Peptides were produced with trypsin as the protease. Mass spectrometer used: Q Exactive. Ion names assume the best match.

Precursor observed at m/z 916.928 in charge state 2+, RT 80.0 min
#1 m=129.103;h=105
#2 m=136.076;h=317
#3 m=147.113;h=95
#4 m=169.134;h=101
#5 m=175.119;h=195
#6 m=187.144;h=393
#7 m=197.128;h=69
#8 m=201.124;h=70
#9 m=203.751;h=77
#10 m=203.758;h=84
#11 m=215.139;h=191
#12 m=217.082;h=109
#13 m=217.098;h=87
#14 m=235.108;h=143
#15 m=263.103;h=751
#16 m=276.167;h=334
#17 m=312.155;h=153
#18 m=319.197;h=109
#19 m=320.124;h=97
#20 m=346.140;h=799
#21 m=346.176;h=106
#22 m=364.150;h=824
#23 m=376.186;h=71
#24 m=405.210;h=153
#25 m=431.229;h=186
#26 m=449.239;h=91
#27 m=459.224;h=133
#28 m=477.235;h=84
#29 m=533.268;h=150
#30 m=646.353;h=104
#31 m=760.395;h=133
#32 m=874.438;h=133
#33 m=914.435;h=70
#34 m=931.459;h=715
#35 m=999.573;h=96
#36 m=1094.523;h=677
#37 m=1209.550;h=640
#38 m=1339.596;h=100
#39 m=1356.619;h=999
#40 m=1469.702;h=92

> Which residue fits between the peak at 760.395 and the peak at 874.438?
The peaks are 114.043 apart, matching asparagine (N) with residue mass 114.043.

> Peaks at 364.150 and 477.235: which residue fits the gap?
The residue mass of leucine or isoleucine (L/I) is 113.084, which matches the gap of 113.085.

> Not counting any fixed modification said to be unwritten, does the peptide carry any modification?
No reportable modification.

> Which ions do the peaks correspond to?
ion	m/z
y11	1356.619
b3	364.150
b3-H2O	346.140
b2	263.103
y8	931.459
y9	1094.523
y10	1209.550
int. TI-CO	187.144
y2	276.167
imm. Y	136.076
y1	175.119
int. TI	215.139
y3	405.210
y4	533.268
a2	235.108
b4-H2O	459.224
y6	760.395
y7	874.438
int. DT	217.082
y5	646.353
y11-NH3	1339.596
y12	1469.702
a4	449.239
b4	477.235
int. IFD	376.186
y8-NH3	914.435
int. TI-H2O	197.128

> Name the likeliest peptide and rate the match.
1) FDTIFDYGNNLQETR, probability 99%

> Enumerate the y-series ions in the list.
y1, y2, y3, y4, y5, y6, y7, y8, y9, y10, y11 and y12.

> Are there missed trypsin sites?
The peptide contains none.

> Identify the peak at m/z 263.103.
That peak, m/z 263.103, is b2: the first 2 residues (FD), charge 1+.